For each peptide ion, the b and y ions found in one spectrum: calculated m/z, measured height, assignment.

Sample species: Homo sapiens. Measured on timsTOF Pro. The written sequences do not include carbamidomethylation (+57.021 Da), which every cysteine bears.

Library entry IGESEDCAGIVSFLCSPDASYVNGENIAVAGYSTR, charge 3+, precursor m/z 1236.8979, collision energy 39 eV
363.199 496 y3
526.262 248 y4
583.283 999 y5
654.321 450 y6
753.389 581 y7
791.288 516 b7
824.426 627 y8
850.916 725 y16²⁺
862.325 568 b8
919.346 313 b9
937.510 509 y9
992.474 307 y19²⁺
1032.430 470 b10
1035.990 561 y20²⁺
1051.553 281 y10
1116.005 790 y21²⁺
1131.499 418 b11
1172.547 496 y22²⁺
1218.531 477 b12
1289.598 509 y24²⁺
1450.729 189 y14

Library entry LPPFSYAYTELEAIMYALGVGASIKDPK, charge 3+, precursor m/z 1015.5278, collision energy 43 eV
244.166 934 y2
308.197 556 b3
359.193 532 y3
455.265 639 b4
487.287 905 y4
542.297 958 b5
600.372 349 y5
659.872 408 y13²⁺
687.404 355 y6
705.361 988 b6
725.392 574 y14²⁺
758.441 225 y7
776.398 508 b7
815.462 751 y8
817.453 373 y16²⁺
881.974 366 y17²⁺
914.531 550 y9
939.461 491 b8
971.552 999 y10
1084.636 284 y11
1135.093 343 y21²⁺
1155.673 585 y12
1169.551 171 b10
1170.611 319 y22²⁺
1295.659 928 y24²⁺
1318.737 343 y13
1417.720 118 y26²⁺
1449.777 160 y14
1466.246 248 y27²⁺
1482.715 319 b13

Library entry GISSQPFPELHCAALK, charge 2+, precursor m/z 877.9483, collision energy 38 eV
402.271 999 y4
473.235 539 b5
562.302 533 y5
717.357 680 b7
1038.540 711 y9
1282.661 398 y11
1353.626 227 b12

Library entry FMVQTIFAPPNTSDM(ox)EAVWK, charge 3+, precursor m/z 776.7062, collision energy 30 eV
432.261 655 y3
503.298 298 y4
506.243 992 b4
607.291 463 b5
647.293 73 y11²⁺
695.819 999 y12²⁺
720.375 609 b6
731.338 357 y13²⁺
779.376 139 y6
804.872 820 y14²⁺
867.443 576 b7
938.480 443 b8
981.435 278 y8
1293.578 457 y11

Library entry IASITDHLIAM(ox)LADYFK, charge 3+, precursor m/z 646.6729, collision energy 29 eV
457.245 220 y3
643.309 207 y5
738.378 722 b7
777.387 578 y13²⁺
851.462 848 b8
877.445 999 y15²⁺
903.428 402 y7
964.546 69 b9
974.465 352 y8
1200.633 396 y10

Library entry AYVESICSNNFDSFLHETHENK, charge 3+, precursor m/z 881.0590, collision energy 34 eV
235.108 286 b2
261.156 619 y2
334.176 859 b3
447.707 728 y7²⁺
463.219 705 b4
550.251 596 b5
621.299 666 y10²⁺
663.335 318 b6
752.347 550 y12²⁺
823.365 333 b7
909.906 488 y15²⁺
910.398 937 b8
989.921 999 y16²⁺
1046.463 813 y17²⁺
1089.979 302 y18²⁺
1154.500 534 y19²⁺
1204.035 697 y20²⁺

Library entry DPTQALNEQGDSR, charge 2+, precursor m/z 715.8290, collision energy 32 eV
262.151 395 y2
377.178 465 y3
513.230 999 b5
562.258 652 y5
740.357 270 b7
805.344 638 y7
989.465 368 y9
997.458 62 b9
1218.571 520 y11

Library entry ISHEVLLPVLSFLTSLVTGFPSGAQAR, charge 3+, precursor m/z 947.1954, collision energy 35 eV
545.786 684 y11²⁺
668.387 779 b12²⁺
686.358 708 y7
775.453 850 b14²⁺
792.461 440 b7
833.426 283 y8
875.511 999 b16²⁺
890.448 362 y9
925.045 779 b17²⁺
976.036 480 y19²⁺
991.496 464 y10
1090.564 653 y11
1101.667 197 b10
1290.680 197 y13

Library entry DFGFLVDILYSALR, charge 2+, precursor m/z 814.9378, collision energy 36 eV
320.124 646 b3
446.272 676 y4
467.193 849 b4
580.277 503 b5
609.336 579 y5
722.420 571 y6
794.372 376 b7
835.504 443 y7
950.531 999 y8
1049.599 383 y9
1162.683 83 y10
1309.751 293 y11